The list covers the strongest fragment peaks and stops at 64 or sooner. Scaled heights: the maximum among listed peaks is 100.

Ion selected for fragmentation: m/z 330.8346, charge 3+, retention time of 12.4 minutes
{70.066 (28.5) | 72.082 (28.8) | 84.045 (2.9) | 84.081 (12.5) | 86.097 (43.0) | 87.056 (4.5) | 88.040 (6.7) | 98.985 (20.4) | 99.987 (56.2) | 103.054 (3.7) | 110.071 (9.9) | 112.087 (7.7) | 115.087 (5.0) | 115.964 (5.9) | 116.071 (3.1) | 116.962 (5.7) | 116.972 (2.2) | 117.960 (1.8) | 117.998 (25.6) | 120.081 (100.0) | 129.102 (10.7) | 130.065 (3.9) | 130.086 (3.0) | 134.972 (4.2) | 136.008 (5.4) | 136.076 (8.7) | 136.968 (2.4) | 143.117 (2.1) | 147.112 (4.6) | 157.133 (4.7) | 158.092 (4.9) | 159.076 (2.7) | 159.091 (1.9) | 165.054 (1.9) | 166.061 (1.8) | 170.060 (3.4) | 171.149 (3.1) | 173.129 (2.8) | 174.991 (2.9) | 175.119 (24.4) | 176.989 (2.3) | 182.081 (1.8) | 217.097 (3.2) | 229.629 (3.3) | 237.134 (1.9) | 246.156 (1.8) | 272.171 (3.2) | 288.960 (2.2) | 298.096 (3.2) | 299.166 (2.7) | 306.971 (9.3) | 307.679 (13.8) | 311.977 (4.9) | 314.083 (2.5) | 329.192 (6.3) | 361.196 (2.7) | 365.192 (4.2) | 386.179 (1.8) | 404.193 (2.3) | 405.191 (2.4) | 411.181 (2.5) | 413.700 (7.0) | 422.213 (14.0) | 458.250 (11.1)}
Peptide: FNDRPWR
Reliability: 0.99
Modified residues: none; Formula: C45H63N15O11; Monoisotopic mass: 989.4831 Da; Mass error: -1.2 ppm; Intensity explained: 41%; Source protein: Laminin subunit gamma-1 (LAMC1, P11047); Location: 323-329; Termini: one end was not made by the enzyme; Order not fixed by the main ion series: none
Fragment ions:
{70.066 (28.5) [immonium P] | 72.082 (28.8) [n/a] | 84.045 (2.9) [n/a] | 84.081 (12.5) [n/a] | 86.097 (43.0) [n/a] | 87.056 (4.5) [immonium N] | 88.040 (6.7) [immonium D] | 98.985 (20.4) [n/a] | 99.987 (56.2) [n/a] | 103.054 (3.7) [n/a] | 110.071 (9.9) [n/a] | 112.087 (7.7) [immonium R-NH3] | 115.087 (5.0) [n/a] | 115.964 (5.9) [n/a] | 116.071 (3.1) [n/a] | 116.962 (5.7) [n/a] | 116.972 (2.2) [n/a] | 117.960 (1.8) [n/a] | 117.998 (25.6) [n/a] | 120.081 (100.0) [immonium F] | 129.102 (10.7) [n/a] | 130.065 (3.9) [n/a] | 130.086 (3.0) [n/a] | 134.972 (4.2) [n/a] | 136.008 (5.4) [n/a] | 136.076 (8.7) [n/a] | 136.968 (2.4) [n/a] | 143.117 (2.1) [n/a] | 147.112 (4.6) [n/a] | 157.133 (4.7) [n/a] | 158.092 (4.9) [y1-NH3] | 159.076 (2.7) [n/a] | 159.091 (1.9) [immonium W] | 165.054 (1.9) [n/a] | 166.061 (1.8) [n/a] | 170.060 (3.4) [n/a] | 171.149 (3.1) [n/a] | 173.129 (2.8) [n/a] | 174.991 (2.9) [n/a] | 175.119 (24.4) [y1] | 176.989 (2.3) [n/a] | 182.081 (1.8) [n/a] | 217.097 (3.2) [n/a] | 229.629 (3.3) [y3²⁺] | 237.134 (1.9) [n/a] | 246.156 (1.8) [n/a] | 272.171 (3.2) [n/a] | 288.960 (2.2) [n/a] | 298.096 (3.2) [n/a] | 299.166 (2.7) [y4-NH3²⁺] | 306.971 (9.3) [n/a] | 307.679 (13.8) [y4²⁺] | 311.977 (4.9) [n/a] | 314.083 (2.5) [n/a] | 329.192 (6.3) [n/a] | 361.196 (2.7) [y2] | 365.192 (4.2) [y5²⁺] | 386.179 (1.8) [internal NDR] | 404.193 (2.3) [n/a] | 405.191 (2.4) [n/a] | 411.181 (2.5) [n/a] | 413.700 (7.0) [y6-NH3²⁺] | 422.213 (14.0) [y6²⁺] | 458.250 (11.1) [y3]}

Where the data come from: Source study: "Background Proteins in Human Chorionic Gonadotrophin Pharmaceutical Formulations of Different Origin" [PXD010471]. The sample derives from Homo sapiens. Proteolysis: trypsin. The measurements used Q Exactive as the mass spectrometer and HCD for fragmentation.